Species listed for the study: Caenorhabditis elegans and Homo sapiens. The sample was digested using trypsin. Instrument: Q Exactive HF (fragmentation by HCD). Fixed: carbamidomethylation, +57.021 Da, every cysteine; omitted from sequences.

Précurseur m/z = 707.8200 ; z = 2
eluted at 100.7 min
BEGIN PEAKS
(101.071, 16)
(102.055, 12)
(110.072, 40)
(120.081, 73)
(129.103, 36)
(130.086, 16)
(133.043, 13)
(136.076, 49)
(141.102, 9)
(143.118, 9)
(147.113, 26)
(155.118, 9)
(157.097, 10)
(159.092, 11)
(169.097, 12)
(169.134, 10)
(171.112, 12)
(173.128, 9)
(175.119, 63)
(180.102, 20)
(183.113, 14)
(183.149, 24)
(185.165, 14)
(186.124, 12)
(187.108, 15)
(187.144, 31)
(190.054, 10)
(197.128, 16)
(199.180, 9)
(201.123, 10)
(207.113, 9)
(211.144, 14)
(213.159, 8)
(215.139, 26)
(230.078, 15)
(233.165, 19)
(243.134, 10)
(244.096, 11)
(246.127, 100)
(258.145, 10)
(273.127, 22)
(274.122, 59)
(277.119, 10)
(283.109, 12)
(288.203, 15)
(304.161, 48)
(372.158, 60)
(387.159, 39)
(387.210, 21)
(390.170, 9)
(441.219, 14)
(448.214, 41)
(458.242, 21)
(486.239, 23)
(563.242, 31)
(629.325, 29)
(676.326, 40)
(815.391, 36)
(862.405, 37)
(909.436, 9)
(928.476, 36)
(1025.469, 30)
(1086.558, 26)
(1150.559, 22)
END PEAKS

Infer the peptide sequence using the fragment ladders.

A neutral mass of 1413.625 Da follows from the precursor at m/z 707.8200 with charge 2+.

y ions: C-terminus first, starting mass water plus a proton (19.018):
y1 175.119: +156.101 = R
y2 304.161: +129.042 = E
y4 448.214: +144.053 = a gap, perhaps G + S
y5 563.242: +115.028 = D
y6 676.326: +113.084 = L/I
y7 862.405: +186.079 = W
y8 1025.469: +163.064 = Y
From the last y ion to the intact peptide (MH+): 389.16 = a gap, not read here

b ladder (N-terminus first), start = proton (1.007):
b2 243.134: +242.127 = a gap, perhaps E + L/I, or K + N
b3 390.170: +147.036 = M(+15.99)

Reading, N- to C-terminus: <242.127>M[+15.9949]YWLD<144.053>ER (unresolved stretches are given as masses). Any L could be I.

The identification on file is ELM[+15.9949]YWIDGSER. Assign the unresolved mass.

242.127 = EL (calculated 242.127)
144.053 = GS (calculated 144.053)
Peptide mass: 1413.623 Da (calculated).

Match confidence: high, 99%
Explained peaks:
102.055,a1
136.076,imm. Y
159.092,imm. W
175.119,y1
215.139,a2
243.134,b2
304.161,y2
372.158,b3-H2O
390.170,b3
448.214,y4
563.242,y5
676.326,y6
862.405,y7
1025.469,y8